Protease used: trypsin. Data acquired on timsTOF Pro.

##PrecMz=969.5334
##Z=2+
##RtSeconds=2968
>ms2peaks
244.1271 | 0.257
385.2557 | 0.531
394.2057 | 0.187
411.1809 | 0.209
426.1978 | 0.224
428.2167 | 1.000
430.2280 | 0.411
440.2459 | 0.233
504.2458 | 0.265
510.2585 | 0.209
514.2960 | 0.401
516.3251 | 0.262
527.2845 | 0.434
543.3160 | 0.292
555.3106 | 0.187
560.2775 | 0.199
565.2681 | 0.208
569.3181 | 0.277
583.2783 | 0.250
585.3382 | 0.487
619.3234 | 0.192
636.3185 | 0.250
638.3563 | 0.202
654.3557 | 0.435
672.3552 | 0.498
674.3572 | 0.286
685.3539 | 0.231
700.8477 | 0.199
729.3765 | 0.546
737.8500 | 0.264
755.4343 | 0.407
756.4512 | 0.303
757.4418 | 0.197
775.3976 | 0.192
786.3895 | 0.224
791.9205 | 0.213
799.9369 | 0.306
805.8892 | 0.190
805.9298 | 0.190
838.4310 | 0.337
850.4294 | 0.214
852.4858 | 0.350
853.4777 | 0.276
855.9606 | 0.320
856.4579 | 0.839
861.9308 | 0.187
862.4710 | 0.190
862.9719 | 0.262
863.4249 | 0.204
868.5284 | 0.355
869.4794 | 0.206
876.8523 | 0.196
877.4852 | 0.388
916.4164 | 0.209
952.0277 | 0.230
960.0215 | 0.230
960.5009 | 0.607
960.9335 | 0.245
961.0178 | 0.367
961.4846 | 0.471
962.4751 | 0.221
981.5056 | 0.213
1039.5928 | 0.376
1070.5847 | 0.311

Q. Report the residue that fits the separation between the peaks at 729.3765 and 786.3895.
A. Here the gap is 57.0130, a match for glycine (G) with its residue mass of 57.0215.

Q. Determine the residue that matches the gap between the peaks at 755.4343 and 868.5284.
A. A residue mass of 113.0841, that of leucine or isoleucine (L/I), matches the observed gap of 113.0941.

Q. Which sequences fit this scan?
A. IAGSTLEGGLGNIGLAEPLR (confident, 99%)

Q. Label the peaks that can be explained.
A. 385.2557 -> y3+ | 430.2280 -> b5+ | 514.2960 -> y4+ | 543.3160 -> b6+ | 585.3382 -> y5+ | 654.3557 -> b7-H2O+ | 672.3552 -> b7+ | 729.3765 -> b8+ | 755.4343 -> y7+ | 786.3895 -> b9+ | 868.5284 -> y8+ | 877.4852 -> y18++ | 961.0178 -> parent-NH3++ | 1039.5928 -> y10+

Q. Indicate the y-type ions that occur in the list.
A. y3, y4, y5, y7, y8, y10 and y18.

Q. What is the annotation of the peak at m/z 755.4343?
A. m/z 755.4343 is identified as y7+, representing the last 7 residues (GLAEPLR), charge 1+.

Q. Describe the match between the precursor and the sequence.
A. A theoretical m/z of 969.5364 puts the error at -3.1 ppm.